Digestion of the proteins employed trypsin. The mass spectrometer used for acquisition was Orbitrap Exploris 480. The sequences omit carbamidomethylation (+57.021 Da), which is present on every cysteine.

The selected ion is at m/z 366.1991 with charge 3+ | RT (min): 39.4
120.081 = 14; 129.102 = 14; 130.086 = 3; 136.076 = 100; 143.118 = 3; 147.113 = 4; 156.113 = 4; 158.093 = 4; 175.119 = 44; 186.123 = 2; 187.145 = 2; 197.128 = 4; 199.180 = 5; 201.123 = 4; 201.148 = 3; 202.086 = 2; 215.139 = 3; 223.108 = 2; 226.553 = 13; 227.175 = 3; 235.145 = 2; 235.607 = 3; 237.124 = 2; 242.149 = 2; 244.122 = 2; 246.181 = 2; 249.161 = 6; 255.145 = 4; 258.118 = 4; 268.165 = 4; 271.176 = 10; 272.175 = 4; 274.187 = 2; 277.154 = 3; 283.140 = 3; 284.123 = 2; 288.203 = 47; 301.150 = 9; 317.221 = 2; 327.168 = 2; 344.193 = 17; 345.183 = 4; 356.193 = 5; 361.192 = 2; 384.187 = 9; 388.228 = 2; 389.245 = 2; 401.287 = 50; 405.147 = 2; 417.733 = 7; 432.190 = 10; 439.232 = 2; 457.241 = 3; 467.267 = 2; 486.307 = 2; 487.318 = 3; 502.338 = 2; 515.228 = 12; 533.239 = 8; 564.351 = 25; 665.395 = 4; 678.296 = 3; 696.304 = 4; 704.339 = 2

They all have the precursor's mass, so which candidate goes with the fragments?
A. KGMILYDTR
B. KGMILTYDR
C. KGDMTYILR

Result: C, KGDMTYILR. b and y ions matched in the spectrum: 3 for A, 3 for B and 11 for C.

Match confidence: 99%
Identified fragments: 136.076 imm(Y), 401.287 y3, 288.203 y2, 175.119 y1, 564.351 y4, 515.228 b5-H2O, 271.176 y2-NH3, 432.190 b4, 301.150 b3, 533.239 b5, 249.161 internal YI-CO, 199.180 internal IL-CO, 665.395 y5, 158.093 y1-NH3, 696.304 b6, 258.118 b5-H2O++, 283.140 b3-H2O, 227.175 internal IL, 277.154 internal YI, 201.148 y3++, 678.296 b6-H2O, 284.123 b3-NH3, 186.123 b2